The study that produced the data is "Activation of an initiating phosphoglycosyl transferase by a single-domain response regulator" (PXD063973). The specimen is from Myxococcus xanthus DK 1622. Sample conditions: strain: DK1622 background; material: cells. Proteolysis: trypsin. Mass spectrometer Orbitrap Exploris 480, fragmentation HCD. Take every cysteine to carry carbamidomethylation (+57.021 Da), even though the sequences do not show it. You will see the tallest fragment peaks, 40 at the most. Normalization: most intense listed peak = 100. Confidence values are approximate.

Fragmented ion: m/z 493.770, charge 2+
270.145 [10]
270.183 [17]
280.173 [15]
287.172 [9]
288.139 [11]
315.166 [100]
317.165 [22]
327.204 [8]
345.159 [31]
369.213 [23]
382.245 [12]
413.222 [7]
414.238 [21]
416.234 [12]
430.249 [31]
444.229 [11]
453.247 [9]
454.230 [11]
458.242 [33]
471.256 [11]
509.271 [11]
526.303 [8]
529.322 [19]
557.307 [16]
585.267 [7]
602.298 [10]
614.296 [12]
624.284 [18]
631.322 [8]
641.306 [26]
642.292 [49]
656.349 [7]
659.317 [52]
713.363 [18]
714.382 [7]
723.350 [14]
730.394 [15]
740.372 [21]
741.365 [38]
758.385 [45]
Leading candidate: SNLVGMGVLP
Match probability: 0.99
Elemental formula: C43H75N11O13S; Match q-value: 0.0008; Organism: Myxococcus xanthus; Neutral mass: 985.525 Da; Termini: one end was not made by the enzyme; Residues the ladder does not order: S1-L3, L9-P10
Assigned peaks: 315.166 (b3 +SNL), 414.238 (b4 +V), 471.256 (b5 +G), 602.298 (b6 +M), 659.317 (b7 +G), 758.385 (b8 +V), 453.247 (b5-H2O), 454.230 (b5-NH3), 585.267 (b6-NH3), 641.306 (b7-H2O), 642.292 (b7-NH3), 740.372 (b8-H2O), 741.365 (b8-NH3), 287.172 (a3), 631.322 (a7), 730.394 (a8), 270.183 (internal LVG), 288.139 (internal VGM), 327.204 (internal NLV), 345.159 (internal VGMG)